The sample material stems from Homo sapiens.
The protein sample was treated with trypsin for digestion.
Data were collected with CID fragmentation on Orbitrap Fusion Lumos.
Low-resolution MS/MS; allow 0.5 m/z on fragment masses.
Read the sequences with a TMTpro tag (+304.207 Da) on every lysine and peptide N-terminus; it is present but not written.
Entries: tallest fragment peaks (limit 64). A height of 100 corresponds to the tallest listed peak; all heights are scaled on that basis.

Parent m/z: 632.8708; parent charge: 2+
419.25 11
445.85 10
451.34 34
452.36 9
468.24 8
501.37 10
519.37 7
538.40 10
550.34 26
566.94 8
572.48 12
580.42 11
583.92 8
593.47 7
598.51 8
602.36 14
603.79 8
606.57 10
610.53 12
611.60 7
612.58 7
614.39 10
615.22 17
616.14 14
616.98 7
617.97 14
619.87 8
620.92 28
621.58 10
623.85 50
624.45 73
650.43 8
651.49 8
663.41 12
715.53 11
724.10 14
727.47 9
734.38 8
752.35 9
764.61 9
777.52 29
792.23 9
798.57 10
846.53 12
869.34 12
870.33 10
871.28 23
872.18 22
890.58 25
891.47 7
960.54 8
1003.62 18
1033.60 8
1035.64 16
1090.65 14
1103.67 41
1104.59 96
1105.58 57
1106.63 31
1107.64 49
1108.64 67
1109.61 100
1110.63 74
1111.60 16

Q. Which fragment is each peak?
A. 602.36 y5 | 715.53 y6 | 846.53 y7 | 419.25 b1 | 550.34 b2 | 663.41 b3 | 777.52 b4 | 890.58 b5 | 1003.62 b6 | 1090.65 b7 | 623.85 parent-H2O^2 | 891.47 b5 iso1

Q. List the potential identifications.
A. NMINIISR (firm)

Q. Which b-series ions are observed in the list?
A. b1, b2, b3, b4, b5, b6 and b7.